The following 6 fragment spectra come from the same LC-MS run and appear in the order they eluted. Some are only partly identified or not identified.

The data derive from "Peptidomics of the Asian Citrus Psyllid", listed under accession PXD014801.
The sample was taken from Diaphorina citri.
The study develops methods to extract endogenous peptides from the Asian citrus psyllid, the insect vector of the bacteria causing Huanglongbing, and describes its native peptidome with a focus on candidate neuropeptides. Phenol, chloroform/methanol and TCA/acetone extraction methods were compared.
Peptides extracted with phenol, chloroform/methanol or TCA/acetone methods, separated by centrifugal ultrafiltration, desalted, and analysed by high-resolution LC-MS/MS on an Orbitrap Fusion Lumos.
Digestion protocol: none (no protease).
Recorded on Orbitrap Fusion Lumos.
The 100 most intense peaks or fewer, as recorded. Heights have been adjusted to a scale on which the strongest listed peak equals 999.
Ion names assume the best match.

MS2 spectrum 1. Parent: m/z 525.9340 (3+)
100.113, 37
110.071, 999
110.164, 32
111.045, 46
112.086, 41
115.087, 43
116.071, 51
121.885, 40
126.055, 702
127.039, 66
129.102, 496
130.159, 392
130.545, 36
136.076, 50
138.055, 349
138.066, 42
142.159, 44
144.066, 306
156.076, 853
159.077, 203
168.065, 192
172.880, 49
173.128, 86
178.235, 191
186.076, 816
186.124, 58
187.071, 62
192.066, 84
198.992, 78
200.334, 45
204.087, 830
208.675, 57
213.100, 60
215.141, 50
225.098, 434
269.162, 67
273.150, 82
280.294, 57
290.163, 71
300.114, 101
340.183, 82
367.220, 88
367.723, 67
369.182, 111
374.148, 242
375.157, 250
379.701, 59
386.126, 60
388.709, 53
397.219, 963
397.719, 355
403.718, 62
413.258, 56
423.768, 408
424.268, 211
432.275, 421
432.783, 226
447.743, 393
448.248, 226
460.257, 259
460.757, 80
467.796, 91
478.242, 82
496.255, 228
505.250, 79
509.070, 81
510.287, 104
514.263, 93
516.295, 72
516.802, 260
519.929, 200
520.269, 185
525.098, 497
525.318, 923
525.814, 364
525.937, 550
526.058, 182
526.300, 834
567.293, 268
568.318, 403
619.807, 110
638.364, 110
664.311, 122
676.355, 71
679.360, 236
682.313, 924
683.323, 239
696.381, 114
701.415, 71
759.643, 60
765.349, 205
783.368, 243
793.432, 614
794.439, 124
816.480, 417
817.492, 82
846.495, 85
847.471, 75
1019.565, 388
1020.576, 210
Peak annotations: 156.076 y1 +H, 269.162 y2 +L, 568.318 y5 +GKN, 696.381 y6 +Q, 793.432 y7 +P, 397.219 y7++, 447.743 y8++ +T, 505.250 y9++ +D, 619.807 y12++ +SAA, 676.355 y13++ +I, 225.098 b2 +HS, 496.255 b5 +ISA, 567.293 b6 +A, 682.313 b7 +D, 783.368 b8 +T, 138.066 y1-H2O, 679.360 y6-NH3, 340.183 y6-NH3++, 388.709 y7-NH3++, 478.242 b5-H2O, 664.311 b7-H2O, 765.349 b8-H2O, 519.929 precursor-H2O+++, 525.937 precursor+++, 159.077 int SA, 186.124 int GK, 187.071 int AD, 638.364 int PQGKNL, 110.071 imm. H, 397.719 y7++ isotope, 448.248 y8++ isotope, 520.269 precursor-H2O+++ isotope, 683.323 b7 isotope, 794.439 y7 isotope
Candidate: HSISAADTPQGKNLH [99%]

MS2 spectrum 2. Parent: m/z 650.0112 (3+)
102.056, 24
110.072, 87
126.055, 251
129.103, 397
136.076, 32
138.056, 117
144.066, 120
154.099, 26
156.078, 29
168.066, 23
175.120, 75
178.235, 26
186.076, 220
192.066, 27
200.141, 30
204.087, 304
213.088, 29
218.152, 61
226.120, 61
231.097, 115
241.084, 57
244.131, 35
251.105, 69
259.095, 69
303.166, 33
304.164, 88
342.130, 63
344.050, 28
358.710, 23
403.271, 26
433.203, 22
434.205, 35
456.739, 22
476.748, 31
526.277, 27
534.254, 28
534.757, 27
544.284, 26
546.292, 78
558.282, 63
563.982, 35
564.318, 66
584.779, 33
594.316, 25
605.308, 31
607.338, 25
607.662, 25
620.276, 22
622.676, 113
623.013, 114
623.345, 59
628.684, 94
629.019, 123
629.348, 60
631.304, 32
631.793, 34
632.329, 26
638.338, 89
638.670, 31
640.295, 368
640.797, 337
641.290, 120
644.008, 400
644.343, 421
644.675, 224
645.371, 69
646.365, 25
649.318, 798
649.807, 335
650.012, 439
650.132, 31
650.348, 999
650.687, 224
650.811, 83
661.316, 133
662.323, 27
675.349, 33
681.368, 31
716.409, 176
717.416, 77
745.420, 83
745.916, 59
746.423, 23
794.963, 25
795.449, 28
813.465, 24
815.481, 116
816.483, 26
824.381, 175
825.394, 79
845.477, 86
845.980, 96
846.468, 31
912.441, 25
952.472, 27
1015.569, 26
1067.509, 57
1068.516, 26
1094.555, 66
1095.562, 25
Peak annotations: 218.152 y2 +AK, 403.271 y4 +GK, 645.371 y6 +NQ, 716.409 y7 +A, 358.710 y7++, 815.481 y8 +V, 1015.569 y10 +EA, 681.368 y13++ +KAM[Oxidation], 745.420 y14++ +K, 845.477 y16++ +TV, 259.095 b2 +EE, 129.103 y1-H2O, 200.141 y2-H2O, 241.084 b2-H2O, 342.130 b3-H2O, 558.282 b10-H2O++, 102.056 a1, 231.097 a2, 628.684 precursor-CH4SO+++, 644.008 precursor-H2O+++, 650.012 precursor+++, 629.019 precursor-CH4SO+++ isotope, 629.348 precursor-CH4SO+++ 2nd isotope, 644.343 precursor-H2O+++ isotope, 644.675 precursor-H2O+++ 2nd isotope, 650.348 precursor+++ isotope, 650.687 precursor+++ 2nd isotope, 717.416 y7 isotope, 745.916 y14++ isotope, 746.423 y14++ 2nd isotope, 816.483 y8 isotope, 845.980 y16++ isotope
Candidate: EETVKKAM[Oxidation]EAVANQGKAK [99%]

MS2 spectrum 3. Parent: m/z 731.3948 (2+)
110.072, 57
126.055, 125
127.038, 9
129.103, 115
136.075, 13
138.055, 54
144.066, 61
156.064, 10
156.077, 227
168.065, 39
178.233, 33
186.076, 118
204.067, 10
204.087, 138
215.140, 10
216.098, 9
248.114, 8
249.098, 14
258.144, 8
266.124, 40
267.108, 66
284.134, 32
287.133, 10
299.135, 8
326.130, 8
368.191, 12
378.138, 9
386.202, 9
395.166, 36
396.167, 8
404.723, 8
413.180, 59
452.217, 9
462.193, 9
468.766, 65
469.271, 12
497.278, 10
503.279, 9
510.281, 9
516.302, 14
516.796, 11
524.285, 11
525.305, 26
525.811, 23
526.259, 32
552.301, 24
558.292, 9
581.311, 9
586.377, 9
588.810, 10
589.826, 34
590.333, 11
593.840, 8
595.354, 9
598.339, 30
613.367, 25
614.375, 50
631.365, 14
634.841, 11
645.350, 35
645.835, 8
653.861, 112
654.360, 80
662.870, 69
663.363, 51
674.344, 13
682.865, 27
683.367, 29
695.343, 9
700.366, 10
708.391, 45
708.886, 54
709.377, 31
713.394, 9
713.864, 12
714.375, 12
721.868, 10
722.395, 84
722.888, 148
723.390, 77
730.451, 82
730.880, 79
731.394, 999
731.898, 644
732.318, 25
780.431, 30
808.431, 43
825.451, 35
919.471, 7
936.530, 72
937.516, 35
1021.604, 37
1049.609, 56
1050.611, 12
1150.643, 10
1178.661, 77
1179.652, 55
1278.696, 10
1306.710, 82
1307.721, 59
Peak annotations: 156.077 y1 +H, 284.134 y2 +Q, 413.180 y3 +E, 526.259 y4 +I, 682.865 y11++, 581.311 b5, 695.343 b6 +N, 808.431 b7 +I, 404.723 b7++, 936.530 b8 +K, 468.766 b8++, 1049.609 b9 +I, 525.305 b9++, 1178.661 b10 +E, 589.826 b10++, 1306.710 b11 +Q, 653.861 b11++, 266.124 y2-H2O, 267.108 y2-NH3, 395.166 y3-H2O, 674.344 y11-NH3++, 516.302 b9-H2O++, 516.796 b9-NH3++, 645.350 b11-NH3++, 780.431 a7, 722.395 precursor-H2O++, 722.888 precursor-NH3++, 731.394 precursor++, 216.098 int TN, 110.072 imm. H, 396.167 y3-H2O isotope, 469.271 b8++ isotope, 525.811 b9++ isotope, 590.333 b10++ isotope, 654.360 b11++ isotope, 683.367 y11++ isotope, 723.390 precursor-NH3++ isotope, 731.898 precursor++ isotope, 1050.611 b9 isotope, 1307.721 b11 isotope
Candidate: PPRETNIKIEQH [99%]

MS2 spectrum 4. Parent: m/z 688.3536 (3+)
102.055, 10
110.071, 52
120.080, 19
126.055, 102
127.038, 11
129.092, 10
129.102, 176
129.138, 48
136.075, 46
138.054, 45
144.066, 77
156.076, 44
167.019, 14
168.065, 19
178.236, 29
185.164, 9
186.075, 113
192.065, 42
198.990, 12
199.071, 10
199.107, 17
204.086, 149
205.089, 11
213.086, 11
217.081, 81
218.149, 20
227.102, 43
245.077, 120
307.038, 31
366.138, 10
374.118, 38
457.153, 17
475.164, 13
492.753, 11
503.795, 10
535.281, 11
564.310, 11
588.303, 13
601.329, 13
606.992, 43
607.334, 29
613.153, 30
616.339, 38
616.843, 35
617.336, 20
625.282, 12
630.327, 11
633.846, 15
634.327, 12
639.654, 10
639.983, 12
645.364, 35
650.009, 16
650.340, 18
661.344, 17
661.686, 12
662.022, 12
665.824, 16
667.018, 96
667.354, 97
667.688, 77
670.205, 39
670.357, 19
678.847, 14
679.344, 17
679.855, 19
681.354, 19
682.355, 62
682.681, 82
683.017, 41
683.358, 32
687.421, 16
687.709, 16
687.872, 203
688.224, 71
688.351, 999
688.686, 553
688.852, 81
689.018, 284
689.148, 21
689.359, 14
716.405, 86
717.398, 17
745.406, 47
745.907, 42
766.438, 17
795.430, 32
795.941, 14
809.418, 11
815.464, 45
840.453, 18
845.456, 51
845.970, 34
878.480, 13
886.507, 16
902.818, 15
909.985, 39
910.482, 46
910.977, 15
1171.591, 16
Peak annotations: 218.149 y2 +AK, 645.364 y6, 716.405 y7 +A, 815.464 y8 +V, 886.507 y9 +A, 681.354 y13++, 745.406 y14++ +K, 845.456 y16++ +TV, 909.985 y17++ +E, 606.992 y17+++, 650.009 y18+++ +E, 245.077 b2 +DE, 374.118 b3 +E, 475.164 b4 +T, 129.102 y1-H2O, 457.153 b4-H2O, 217.081 a2, 667.018 precursor-CH4SO+++, 682.681 precursor-NH3+++, 688.351 precursor+++, 102.055 imm. E, 650.340 y18+++ isotope, 667.354 precursor-CH4SO+++ isotope, 667.688 precursor-CH4SO+++ 2nd isotope, 683.017 precursor-NH3+++ isotope, 683.358 precursor-NH3+++ 2nd isotope, 688.686 precursor+++ isotope, 689.018 precursor+++ 2nd isotope, 745.907 y14++ isotope, 910.482 y17++ isotope, 910.977 y17++ 2nd isotope
Candidate: DEETVKKAM[Oxidation]EAVANQGKAK [99%]

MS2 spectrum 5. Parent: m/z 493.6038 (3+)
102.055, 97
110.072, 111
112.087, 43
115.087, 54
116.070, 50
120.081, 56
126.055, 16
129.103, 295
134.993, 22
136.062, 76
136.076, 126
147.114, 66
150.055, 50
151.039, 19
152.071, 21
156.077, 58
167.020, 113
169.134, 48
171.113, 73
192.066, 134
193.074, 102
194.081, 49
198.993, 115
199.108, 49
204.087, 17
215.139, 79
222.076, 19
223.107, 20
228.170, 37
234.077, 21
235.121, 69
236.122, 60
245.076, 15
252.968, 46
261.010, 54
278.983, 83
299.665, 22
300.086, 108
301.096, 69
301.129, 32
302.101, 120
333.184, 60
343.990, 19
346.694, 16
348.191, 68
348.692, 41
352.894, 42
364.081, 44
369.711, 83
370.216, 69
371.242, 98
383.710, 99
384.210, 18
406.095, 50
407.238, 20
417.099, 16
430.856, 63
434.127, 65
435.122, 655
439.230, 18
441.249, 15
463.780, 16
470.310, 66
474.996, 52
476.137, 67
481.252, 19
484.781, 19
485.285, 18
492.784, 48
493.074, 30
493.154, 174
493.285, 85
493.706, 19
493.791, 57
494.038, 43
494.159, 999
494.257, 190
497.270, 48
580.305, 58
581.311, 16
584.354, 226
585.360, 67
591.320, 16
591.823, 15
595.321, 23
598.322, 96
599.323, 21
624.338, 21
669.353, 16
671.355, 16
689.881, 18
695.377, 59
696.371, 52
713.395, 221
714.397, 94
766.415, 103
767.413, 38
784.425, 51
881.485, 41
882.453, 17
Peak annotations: 215.139 y2 +PV, 371.242 y3 +R, 470.310 y4 +V, 584.354 y5 +N, 713.395 y6 +E, 784.425 y7 +A, 881.485 y8 +P, 441.249 y8++, 591.320 y11++ +KGD, 199.108 b2 +TP, 598.322 b6, 299.665 b6++, 695.377 b7 +P, 348.191 b7++, 766.415 b8 +A, 383.710 b8++, 696.371 y6-NH3, 580.305 b6-H2O, 439.230 b9-H2O++, 171.113 a2, 497.270 int PVKGD, 102.055 imm. E, 112.087 imm. R-NH3, 348.692 b7++ isotope, 384.210 b8++ isotope, 581.311 b6-H2O isotope, 585.360 y5 isotope, 591.823 y11++ isotope, 599.323 b6 isotope, 714.397 y6 isotope, 767.413 b8 isotope
Candidate: TPVKGDPAENVRPV [99%]

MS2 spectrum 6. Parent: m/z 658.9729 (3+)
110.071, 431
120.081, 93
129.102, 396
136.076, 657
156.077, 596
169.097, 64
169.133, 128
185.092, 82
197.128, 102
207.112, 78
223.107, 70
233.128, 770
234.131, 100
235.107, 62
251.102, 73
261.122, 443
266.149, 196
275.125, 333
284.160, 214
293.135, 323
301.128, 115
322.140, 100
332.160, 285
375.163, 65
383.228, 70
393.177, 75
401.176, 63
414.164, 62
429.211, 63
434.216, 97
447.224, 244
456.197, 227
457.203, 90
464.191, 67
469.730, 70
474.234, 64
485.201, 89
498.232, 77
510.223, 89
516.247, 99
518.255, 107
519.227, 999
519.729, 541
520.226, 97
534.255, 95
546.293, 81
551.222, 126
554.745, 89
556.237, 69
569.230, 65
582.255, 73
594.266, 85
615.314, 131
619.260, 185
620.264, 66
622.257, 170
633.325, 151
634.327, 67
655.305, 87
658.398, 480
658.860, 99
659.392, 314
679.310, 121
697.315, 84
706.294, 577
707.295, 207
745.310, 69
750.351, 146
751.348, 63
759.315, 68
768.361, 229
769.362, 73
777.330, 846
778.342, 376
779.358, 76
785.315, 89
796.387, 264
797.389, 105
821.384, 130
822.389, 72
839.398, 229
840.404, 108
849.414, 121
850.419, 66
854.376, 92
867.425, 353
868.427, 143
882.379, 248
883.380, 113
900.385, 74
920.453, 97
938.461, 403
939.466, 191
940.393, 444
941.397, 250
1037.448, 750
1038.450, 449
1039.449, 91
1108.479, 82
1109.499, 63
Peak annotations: 156.077 y1 +H, 293.135 y2 +H, 456.197 y3 +Y, 619.260 y4 +Y, 706.294 y5 +S, 777.330 y6 +A, 940.393 y7 +Y, 1037.448 y8 +P, 519.227 y8++, 1108.479 y9 +A, 554.745 y9++, 197.128 b2 +VP, 284.160 b3 +S, 383.228 b4 +V, 546.293 b5 +Y, 633.325 b6 +S, 796.387 b7 +Y, 867.425 b8 +A, 938.461 b9 +A, 275.125 y2-H2O, 759.315 y6-H2O, 510.223 y8-H2O++, 266.149 b3-H2O, 615.314 b6-H2O, 849.414 b8-H2O, 920.453 b9-H2O, 169.133 a2, 169.097 int AP, 185.092 int PS, 207.112 int YA-CO, 223.107 int YS-CO, 233.128 int PY-CO, 235.107 int YA, 251.102 int YS, 261.122 int PY, 301.128 int YH, 322.140 int SYA, 332.160 int APY, 393.177 int SYAA, 414.164 int YSY, 447.224 int PSVY, 464.191 int YYH, 485.201 int YSYA, 534.255 int PSVYS, 551.222 int SYYH, 582.255 int PYASY, 697.315 int PSVYSY, 110.071 imm. H, 136.076 imm. Y, 234.131 int PY-CO isotope, 457.203 y3 isotope, 519.729 y8++ isotope, 520.226 y8++ 2nd isotope, 620.264 y4 isotope, 634.327 b6 isotope, 707.295 y5 isotope, 797.389 b7 isotope, 850.419 b8-H2O isotope, 868.427 b8 isotope, 939.466 b9 isotope, 941.397 y7 isotope, 1038.450 y8 isotope, 1039.449 y8 2nd isotope
Candidate: VPSVYSYAAPYASYYHH [75%]; alternatively PVSVYSYAAPYASYYHH [20%]